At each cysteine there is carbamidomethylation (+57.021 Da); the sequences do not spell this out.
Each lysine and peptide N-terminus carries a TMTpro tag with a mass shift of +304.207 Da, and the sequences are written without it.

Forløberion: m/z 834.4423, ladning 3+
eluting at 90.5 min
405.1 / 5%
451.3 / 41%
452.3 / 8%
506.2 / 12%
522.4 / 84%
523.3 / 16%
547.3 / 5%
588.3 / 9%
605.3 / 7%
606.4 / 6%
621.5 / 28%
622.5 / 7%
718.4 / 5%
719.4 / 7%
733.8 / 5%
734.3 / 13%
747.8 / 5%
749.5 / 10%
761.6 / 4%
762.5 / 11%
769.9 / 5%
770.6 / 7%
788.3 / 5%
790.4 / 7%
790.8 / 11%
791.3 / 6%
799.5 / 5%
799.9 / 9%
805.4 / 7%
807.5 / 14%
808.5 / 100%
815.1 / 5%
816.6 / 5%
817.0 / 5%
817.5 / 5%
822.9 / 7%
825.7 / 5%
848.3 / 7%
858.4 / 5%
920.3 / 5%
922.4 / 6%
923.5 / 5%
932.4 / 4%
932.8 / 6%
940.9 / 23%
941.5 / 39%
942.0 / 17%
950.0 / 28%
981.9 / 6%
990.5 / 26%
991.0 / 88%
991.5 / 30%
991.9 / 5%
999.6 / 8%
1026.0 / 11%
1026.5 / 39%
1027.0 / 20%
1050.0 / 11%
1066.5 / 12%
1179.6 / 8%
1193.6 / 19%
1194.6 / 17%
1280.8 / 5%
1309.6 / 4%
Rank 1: LESDPM[+15.9949]SLSGELDWVAK (almost certain)
Modifications: oxidation on M6
Theoretical neutral mass: 2500.3016 Da
Mass error: +1.4 ppm
Intensity explained: 47%
Backbone bonds with an ion: 10 of 16
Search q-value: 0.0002
Neutral mass: 2500.305 Da
Marked peaks: y1 = 451.3; y1 M+1 = 452.3; y2 = 522.4; y2 M+1 = 523.3; b2 = 547.3; b8-H2O^2 = 588.3; y3 = 621.5; y3 M+1 = 622.5; b11^2 = 734.3; b4 = 749.5; b12^2 = 790.8; y4 = 807.5; y5 = 922.4; b14^2 = 940.9; b15^2 = 991.0; b16^2 = 1026.5; b8 = 1193.6; b8 M+1 = 1194.6; b9 = 1280.8

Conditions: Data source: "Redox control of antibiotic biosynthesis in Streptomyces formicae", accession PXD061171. Sample source (organism): Streptomyces formicae. Sample details: material: whole-cell biomass; medium: SFM agar; time: 5 days growth. Proteolysis was carried out with trypsin. Recorded with CID fragmentation (instrument: Orbitrap Eclipse). Fragment m/z values are accurate only to about 0.5.